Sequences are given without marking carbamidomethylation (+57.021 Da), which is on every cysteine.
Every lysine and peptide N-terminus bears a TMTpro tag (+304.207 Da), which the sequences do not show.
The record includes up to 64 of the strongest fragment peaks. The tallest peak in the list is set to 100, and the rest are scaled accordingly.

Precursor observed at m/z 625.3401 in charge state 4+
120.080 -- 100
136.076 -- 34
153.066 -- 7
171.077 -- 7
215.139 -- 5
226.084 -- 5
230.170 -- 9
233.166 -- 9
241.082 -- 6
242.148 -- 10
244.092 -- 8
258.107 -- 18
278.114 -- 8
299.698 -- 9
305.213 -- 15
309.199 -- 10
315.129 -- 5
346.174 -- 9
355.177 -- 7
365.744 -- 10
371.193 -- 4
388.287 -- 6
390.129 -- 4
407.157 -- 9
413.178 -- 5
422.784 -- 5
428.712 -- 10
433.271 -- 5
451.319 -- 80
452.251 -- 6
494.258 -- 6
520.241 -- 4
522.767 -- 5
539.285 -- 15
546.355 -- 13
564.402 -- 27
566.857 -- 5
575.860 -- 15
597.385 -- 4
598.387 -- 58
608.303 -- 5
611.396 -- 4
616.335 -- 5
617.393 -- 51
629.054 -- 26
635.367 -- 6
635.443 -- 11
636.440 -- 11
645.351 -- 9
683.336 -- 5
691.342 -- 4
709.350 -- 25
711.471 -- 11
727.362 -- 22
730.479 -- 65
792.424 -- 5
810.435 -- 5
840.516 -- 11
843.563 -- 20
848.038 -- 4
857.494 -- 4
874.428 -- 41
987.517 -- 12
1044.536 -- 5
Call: M[+15.9949]SSTFIGNSTAIQELFK, near certain
Mods: oxidation on M1
Theoretical neutral mass: 2497.3384 Da
Precursor error: -2.8 ppm
Share of listed intensity explained: 48%
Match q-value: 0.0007
Source protein: Tubulin beta-3 chain (TUBB3, Q13509)
Position in protein: 363-379
Taxon: Homo sapiens
Neutral mass: 2497.331 Da
Order not shown by the fragments: S3-T4, N8-Q13
Annotated peaks: 120.080: imm. F | 451.319: y1+ | 598.387: y2+ | 874.428: b5+ | 709.350: b4-H2O+ | 727.362: b4+ | 258.107: internal-QE | 305.213: cleaved tag | 539.285: b2+ | 987.517: b6+ | 840.516: y4+ | 711.471: y3+ | 242.148: internal-IQ | 299.698: y2++ | 452.251: b1+ | 608.303: b3-H2O+ | 810.435: b5-CH4SO+ | 1044.536: b7+ | 371.193: internal-IQE

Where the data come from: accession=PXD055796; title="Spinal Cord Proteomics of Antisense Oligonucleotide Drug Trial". Organism(s): Homo sapiens. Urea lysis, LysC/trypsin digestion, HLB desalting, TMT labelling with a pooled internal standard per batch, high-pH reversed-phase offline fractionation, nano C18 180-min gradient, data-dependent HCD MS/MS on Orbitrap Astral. Experimental condition: run type: fraction series; material: spinal cord tissue; extract: high-pH reversed-phase peptide fraction; fraction: 24. The proteins had been digested by trypsin. These are HCD spectra acquired on Orbitrap Astral.